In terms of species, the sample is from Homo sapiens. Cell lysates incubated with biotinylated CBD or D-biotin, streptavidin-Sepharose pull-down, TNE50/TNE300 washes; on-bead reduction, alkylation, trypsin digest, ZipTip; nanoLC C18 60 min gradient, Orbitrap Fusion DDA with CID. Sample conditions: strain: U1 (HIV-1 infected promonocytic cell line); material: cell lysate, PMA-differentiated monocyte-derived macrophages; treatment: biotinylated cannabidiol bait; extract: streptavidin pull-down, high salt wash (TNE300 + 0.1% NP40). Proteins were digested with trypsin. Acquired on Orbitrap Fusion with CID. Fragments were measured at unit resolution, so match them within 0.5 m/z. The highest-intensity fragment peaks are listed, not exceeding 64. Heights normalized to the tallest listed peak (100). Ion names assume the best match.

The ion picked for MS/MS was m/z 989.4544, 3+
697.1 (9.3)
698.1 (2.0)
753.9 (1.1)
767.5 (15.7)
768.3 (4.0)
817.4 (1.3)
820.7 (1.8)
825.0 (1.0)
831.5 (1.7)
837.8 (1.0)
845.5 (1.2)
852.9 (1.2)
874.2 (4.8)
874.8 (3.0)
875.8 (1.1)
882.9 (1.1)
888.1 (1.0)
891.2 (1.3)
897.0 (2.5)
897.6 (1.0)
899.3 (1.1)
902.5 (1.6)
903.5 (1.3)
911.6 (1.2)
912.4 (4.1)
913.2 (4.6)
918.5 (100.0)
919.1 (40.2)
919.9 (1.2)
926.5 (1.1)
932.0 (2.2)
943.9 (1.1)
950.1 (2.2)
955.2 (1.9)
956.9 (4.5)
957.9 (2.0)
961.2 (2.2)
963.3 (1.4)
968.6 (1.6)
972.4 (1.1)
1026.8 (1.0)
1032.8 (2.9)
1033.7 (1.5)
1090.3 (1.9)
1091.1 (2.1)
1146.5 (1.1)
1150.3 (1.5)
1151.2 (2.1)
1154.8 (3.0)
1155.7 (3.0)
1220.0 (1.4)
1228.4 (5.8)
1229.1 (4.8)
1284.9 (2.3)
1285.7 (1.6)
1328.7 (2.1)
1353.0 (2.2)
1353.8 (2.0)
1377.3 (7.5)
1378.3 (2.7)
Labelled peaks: y24(3+) (918.5); y11(2+) (697.1); y21(2+) (1228.4); y15(2+) (874.2); y20(2+) (1154.8); y18(2+) (1032.8); y22(2+) (1284.9)
First choice: VDPSLM[Oxidation]EDSDDGPSLPTKQNEEFRPF, probability 70%
Precursor neutral mass: 2965.341 Da